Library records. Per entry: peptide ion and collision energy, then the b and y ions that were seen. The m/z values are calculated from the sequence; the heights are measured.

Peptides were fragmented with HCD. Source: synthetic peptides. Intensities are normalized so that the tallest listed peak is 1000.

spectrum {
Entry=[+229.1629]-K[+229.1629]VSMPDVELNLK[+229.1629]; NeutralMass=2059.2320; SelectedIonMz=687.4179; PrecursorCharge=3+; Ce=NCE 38
Peak m/z	intensity	annotation
294.22	60	b_1 2+
343.75	80	b_2 2+
376.28	330	y_1
387.27	360	b_3 2+
452.79	250	b_4 2+
489.36	230	y_2
501.31	20	b_5 2+
558.83	1000	b_6 2+
578.84	20	y_8 2+
587.43	60	b_1
603.40	340	y_3
608.36	210	b_7 2+
672.88	530	b_8 2+
686.50	40	b_2
716.49	220	y_4
729.43	110	b_9 2+
773.53	80	b_3
786.45	80	b_10 2+
842.99	20	b_11 2+
845.53	130	y_5
904.57	100	b_4
944.60	100	y_6
1059.62	40	y_7
1116.65	50	b_6
1156.68	100	y_8
1215.72	20	b_7
1344.76	30	b_8
}

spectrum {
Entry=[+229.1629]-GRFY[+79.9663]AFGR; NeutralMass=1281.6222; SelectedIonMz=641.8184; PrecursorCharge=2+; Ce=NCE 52
Peak m/z	intensity	annotation
175.12	1000	y_1
232.14	460	y_2
287.19	200	b_1
379.21	160	y_3
417.20	130	b_4 2+
443.29	160	b_2
450.25	160	y_4
693.28	60	y_5
840.34	60	y_6
}

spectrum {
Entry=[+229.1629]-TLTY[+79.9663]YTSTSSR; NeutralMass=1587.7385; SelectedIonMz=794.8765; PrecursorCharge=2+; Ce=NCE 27
Peak m/z	intensity	annotation
175.12	620	y_1
262.15	290	y_2
331.22	1000	b_1
349.18	330	y_3
444.30	690	b_2
450.23	340	y_4
537.26	240	y_5
545.35	240	b_3
638.31	150	y_6
788.38	180	b_4
801.37	130	y_7
951.44	130	b_5
1044.40	130	y_8
1052.49	110	b_6
1139.52	50	b_7
1145.45	270	y_9
1414.63	60	b_10
}

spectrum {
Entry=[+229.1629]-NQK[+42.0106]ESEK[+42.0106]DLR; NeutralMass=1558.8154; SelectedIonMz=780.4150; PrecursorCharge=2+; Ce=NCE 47
Peak m/z	intensity	annotation
175.12	530	y_1
288.20	1000	y_2
344.21	240	b_1
403.23	20	y_3
472.27	150	b_2
573.34	50	y_4
642.38	120	b_3
702.38	20	y_5
771.42	110	b_4
789.41	50	y_6
858.45	40	b_5
918.45	10	y_7
987.49	20	b_6
1272.63	10	b_8
}

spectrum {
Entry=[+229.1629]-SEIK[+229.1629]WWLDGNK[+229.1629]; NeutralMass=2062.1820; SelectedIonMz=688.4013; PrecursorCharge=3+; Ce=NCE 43
Peak m/z	intensity	annotation
317.20	390	b_1
376.28	490	y_1
446.24	930	b_2
458.80	460	b_4 2+
490.32	110	y_2
547.34	1000	y_3
551.84	300	b_5 2+
559.33	350	b_3
644.88	130	b_6 2+
662.37	350	y_4
701.42	40	b_7 2+
752.94	30	y_8 2+
758.93	150	b_8 2+
775.45	250	y_5
787.44	30	b_9 2+
809.48	10	y_9 2+
916.59	90	b_4
961.53	170	y_6
1102.67	40	b_5
1147.61	90	y_7
1288.75	20	b_6
}